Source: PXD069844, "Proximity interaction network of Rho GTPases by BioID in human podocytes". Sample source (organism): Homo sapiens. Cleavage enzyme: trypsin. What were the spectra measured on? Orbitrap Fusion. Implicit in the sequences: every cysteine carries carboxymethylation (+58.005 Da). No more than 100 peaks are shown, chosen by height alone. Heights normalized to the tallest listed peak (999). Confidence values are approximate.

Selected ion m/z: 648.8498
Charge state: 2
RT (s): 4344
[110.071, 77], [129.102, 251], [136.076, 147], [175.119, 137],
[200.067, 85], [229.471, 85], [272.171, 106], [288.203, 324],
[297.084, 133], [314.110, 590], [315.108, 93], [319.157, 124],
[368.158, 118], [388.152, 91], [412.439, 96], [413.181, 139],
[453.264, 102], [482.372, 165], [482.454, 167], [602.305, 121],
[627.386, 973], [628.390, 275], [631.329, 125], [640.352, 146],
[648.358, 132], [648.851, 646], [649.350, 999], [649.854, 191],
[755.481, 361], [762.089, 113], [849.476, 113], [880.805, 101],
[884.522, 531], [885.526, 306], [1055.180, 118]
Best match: (+27.99)-GNNVEKPLELR (85%)
Chemical formula: C55H93N17O19 | Calculated monoisotopic mass: 1295.6834 Da | Precursor error: +1.3 ppm | Explained intensity: 69% | Cleavages seen: 7 of 10 | Protein match: Desmoglein-2 (DSG2, Q14126) | Observed mass: 1295.685 Da
Fragment annotation: 175.119: y1, 200.067: b2, 288.203: y2, 297.084: b3-NH3, 314.110: b3, 413.181: b4, 627.386: y5, 628.390: y5 M+1, 648.851: prec++, 649.350: prec++ M+1, 649.854: prec++ M+2, 755.481: y6, 884.522: y7, 885.526: y7 M+1